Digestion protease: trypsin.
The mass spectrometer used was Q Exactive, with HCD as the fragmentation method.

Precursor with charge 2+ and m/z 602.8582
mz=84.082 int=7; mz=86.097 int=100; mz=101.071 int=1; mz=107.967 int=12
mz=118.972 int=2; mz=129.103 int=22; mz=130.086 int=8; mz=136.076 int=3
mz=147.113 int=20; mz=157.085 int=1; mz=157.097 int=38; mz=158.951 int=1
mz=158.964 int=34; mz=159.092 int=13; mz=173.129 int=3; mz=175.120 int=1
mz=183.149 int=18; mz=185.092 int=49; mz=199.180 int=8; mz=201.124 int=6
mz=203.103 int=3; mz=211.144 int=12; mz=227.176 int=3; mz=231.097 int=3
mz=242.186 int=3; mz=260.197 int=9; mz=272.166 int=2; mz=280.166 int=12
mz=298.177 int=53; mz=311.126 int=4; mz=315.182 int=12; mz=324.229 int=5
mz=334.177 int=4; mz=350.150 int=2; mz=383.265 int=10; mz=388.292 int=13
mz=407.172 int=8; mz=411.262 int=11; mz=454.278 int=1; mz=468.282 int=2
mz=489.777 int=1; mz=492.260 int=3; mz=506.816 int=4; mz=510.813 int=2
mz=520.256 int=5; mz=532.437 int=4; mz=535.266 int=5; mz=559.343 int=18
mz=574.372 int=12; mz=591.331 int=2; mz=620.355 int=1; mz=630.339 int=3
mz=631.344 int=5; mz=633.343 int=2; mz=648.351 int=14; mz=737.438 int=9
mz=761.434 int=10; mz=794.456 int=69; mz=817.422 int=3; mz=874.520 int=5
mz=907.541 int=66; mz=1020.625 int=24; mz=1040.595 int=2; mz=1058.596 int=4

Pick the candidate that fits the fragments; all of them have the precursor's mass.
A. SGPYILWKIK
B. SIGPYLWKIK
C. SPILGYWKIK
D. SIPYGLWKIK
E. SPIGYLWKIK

Answer C: SPILGYWKIK. How many b and y ions does each candidate match? 8 for A, 9 for B, 18 for C, 12 for D and 14 for E.

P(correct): 0.99
Identified fragments: 147.113 y1; 260.197 y2; 388.292 y3; 574.372 y4; 737.438 y5; 794.456 y6; 907.541 y7; 454.278 y7²⁺; 1020.625 y8; 510.813 y8²⁺; 559.343 y9²⁺; 185.092 b2; 298.177 b3; 411.262 b4; 468.282 b5; 631.344 b6; 817.422 b7; 1058.596 b9; 129.103 y1-H2O; 130.086 y1-NH3; 242.186 y2-H2O; 280.166 b3-H2O; 1040.595 b9-H2O; 157.097 a2; 383.265 a4; 183.149 int(PI-CO); 199.180 int(IL-CO); 211.144 int(PI); 227.176 int(IL); 315.182 int(WK); 324.229 int(PIL); 334.177 int(LGY); 350.150 int(YW); 407.172 int(GYW); 520.256 int(LGYW); 535.266 int(GYWK); 591.331 int(YWKI); 84.082 immonium K-NH3; 86.097 immonium L/I; 136.076 immonium Y; 159.092 immonium W